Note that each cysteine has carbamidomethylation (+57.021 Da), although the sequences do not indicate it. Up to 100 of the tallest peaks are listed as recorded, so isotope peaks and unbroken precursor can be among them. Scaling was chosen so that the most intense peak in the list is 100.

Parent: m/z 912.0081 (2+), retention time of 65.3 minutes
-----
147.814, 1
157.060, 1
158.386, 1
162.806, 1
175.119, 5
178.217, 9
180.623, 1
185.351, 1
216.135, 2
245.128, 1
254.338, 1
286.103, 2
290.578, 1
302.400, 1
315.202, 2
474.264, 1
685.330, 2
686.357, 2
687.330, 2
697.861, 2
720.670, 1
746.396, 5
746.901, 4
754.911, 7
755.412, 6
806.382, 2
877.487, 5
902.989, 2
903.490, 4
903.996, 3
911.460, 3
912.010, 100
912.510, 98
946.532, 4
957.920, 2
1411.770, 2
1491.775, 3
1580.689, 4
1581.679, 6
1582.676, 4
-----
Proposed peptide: SKVPPPRDFHINLFR (90%)
Mods: none
Theoretical neutral mass: 1822.0002 Da
Bond coverage: 5 of 14
Protein match: Complement C2 (EGK_14737, A0A8J8XKY4)
Residues: 720-734
Taxon: Macaca mulatta
Neutral mass: 1822.002 Da
Order not shown by the fragments: S1-K2, P5-D8, F9-F14
Explained peaks:
175.119	y1
216.135	b2
315.202	b3
686.357	b12-NH3^2
697.861	y11-NH3^2
746.396	y12-NH3^2
746.901	y12-NH3^2 13C
754.911	y12^2
755.412	y12^2 13C
877.487	b8
902.989	precursor-H2O^2
903.490	precursor-NH3^2
903.996	precursor-NH3^2 13C
912.010	precursor^2
912.510	precursor^2 13C
946.532	y7
1411.770	y11
1491.775	y12-NH3

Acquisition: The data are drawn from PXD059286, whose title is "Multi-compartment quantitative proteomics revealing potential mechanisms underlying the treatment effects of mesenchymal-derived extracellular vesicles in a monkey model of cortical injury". Organism: Macaca mulatta. Recorded for this sample: material: depleted plasma; health: cortical injury of primary motor cortex; time: 14 days after injury (before second infusion). The peptides result from digestion with trypsin. MS2 spectra: HCD, acquired on Orbitrap Fusion Lumos.